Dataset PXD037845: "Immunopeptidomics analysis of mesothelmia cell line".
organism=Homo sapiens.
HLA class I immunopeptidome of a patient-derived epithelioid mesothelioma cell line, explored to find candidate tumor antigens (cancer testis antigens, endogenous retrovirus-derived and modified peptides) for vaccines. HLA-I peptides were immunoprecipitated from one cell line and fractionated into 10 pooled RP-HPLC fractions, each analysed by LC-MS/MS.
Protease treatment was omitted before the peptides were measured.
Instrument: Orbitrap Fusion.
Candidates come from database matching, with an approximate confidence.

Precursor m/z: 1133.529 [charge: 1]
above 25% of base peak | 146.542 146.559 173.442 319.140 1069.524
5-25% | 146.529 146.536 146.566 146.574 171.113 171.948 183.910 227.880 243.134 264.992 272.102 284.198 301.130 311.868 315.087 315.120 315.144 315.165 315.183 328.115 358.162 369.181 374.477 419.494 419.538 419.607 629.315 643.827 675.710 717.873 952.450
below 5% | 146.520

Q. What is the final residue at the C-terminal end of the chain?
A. Residue: tyrosine (Y).

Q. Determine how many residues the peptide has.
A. Number of residues: 9.

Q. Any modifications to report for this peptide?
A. No, none to report.

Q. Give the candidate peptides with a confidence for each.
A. AVIEDTWHY
Reliability: 99%

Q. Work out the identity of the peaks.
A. [(319.140, "y2 +HY"), (171.113, "b2 +AV"), (284.198, "b3 +I"), (629.315, "b6 +EDT"), (952.450, "b8 +WH"), (301.130, "y2-H2O"), (358.162, "int. IED")]